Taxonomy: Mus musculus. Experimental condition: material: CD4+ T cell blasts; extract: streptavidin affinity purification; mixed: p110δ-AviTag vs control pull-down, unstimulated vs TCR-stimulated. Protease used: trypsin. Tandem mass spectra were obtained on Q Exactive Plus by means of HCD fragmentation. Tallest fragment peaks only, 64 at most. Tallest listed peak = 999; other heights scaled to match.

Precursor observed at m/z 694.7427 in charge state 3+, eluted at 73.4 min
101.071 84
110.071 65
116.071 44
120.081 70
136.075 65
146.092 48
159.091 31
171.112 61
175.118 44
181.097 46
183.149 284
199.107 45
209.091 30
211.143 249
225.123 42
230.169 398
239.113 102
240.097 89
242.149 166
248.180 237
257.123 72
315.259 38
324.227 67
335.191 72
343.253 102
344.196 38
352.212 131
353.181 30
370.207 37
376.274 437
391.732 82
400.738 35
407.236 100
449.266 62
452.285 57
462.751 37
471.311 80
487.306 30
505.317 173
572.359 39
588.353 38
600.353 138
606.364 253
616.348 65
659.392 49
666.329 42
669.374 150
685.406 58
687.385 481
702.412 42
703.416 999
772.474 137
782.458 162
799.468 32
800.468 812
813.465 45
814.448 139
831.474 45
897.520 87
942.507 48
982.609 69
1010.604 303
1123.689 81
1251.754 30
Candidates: {"[TMT6plex]-LQESLPILQQPTEK[TMT6plex]": 0.99}
Molecular formula: C88[13C]8H162N20[15N]2O28
Mass error: -3.6 ppm
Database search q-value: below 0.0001
Protein: Perilipin-3 (Plin3, Q9DBG5)
Position in protein: 103-116
Precursor neutral mass: 2081.206 Da
Order not fixed by the main ion series: none
Fragment annotation: 703.416 y4, 800.468 b5, 687.385 b4, 376.274 y1, 230.169 cleaved tag, 1010.604 b7, 183.149 int(LP-CO), 606.364 y3, 211.143 int(LP), 505.317 y2, 242.149 int(LQ), 782.458 b5-H2O, 669.374 b4-H2O, 814.448 y5-NH3, 600.353 b3, 772.474 a5, 352.212 y4(2+), 343.253 b1, 407.236 y5-H2O(2+), 897.520 b6, 101.071 immonium Q, 1123.689 b8, 471.311 b2, 257.123 int(QQ), 982.609 a7, 324.227 int(LPI), 171.112 int(PT-CO), 685.406 y4-H2O, 452.285 int(PILQ), 659.392 a4, 942.507 y6-NH3, 181.097 int(PT-H2O), 813.465 y5-H2O, 199.107 int(PT), 831.474 y5, 572.359 a3, 588.353 y3-H2O, 315.259 a1, 370.207 int(LQQ), 487.306 y2-H2O, 1251.754 b9